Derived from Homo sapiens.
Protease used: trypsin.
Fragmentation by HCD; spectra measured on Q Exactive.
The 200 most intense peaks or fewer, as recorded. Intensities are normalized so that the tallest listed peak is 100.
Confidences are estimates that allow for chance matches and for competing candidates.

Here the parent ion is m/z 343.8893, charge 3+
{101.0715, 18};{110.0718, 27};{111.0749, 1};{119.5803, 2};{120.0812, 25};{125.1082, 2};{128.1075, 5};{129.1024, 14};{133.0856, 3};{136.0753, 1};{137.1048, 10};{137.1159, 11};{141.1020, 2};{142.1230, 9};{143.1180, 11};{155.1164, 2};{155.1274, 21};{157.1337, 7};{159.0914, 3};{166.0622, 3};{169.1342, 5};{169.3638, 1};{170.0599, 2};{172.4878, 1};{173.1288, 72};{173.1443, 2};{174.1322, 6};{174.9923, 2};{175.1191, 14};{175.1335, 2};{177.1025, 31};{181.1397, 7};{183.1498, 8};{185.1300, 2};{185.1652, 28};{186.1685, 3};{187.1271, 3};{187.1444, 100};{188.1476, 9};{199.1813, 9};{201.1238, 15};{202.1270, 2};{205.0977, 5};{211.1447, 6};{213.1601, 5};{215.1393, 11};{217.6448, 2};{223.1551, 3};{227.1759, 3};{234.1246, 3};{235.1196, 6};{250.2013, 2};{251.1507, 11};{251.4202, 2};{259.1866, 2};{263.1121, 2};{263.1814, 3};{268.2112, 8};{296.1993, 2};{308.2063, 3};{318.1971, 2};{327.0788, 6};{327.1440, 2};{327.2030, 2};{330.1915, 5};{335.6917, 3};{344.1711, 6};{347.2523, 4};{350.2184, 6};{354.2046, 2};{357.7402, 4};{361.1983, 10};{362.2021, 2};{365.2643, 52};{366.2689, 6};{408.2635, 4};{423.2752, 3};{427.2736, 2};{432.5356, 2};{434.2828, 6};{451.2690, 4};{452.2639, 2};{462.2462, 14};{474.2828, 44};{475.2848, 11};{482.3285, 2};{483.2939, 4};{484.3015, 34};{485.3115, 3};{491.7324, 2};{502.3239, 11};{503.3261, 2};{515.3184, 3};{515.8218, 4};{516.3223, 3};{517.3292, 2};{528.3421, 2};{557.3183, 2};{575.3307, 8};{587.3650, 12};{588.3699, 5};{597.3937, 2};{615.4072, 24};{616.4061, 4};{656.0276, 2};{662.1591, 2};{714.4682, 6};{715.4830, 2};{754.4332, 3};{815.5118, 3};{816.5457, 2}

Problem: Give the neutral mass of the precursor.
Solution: Subtract 1.00728 from the m/z and multiply the result by 3: 1028.646 Da.

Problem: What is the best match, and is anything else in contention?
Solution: TLTVLHPLK[Label:13C(6)15N(2)]
Assignment confidence: 0.99

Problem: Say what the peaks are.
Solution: y1+ 155.1274; y2+ 268.2112; y3+ 365.2643; y4+ 502.3239; y5+ 615.4072; y5++ 308.2063; y6+ 714.4682; y6++ 357.7402; y7+ 815.5118; y7++ 408.2635; b2+ 215.1393; b5+ 528.3421; y1-H2O+ 137.1159; y2-H2O+ 250.2013; y3-H2O+ 347.2523; a2+ 187.1444; VLH internal 350.2184; TVLH internal 451.2690; imm(H) 110.0718; imm(H) isotope 111.0749; a2+ isotope 188.1476; y3+ isotope 366.2689; y4+ isotope 503.3261; y5+ isotope 616.4061

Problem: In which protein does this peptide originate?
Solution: Protein YIPF5 (YIPF5, Q969M3), residues 107 to 115.

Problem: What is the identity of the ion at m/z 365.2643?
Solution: The ion y3+ gives the peak at m/z 365.2643; it corresponds to the last 3 residues (PLK), charge 1+.

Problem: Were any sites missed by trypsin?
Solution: No missed sites.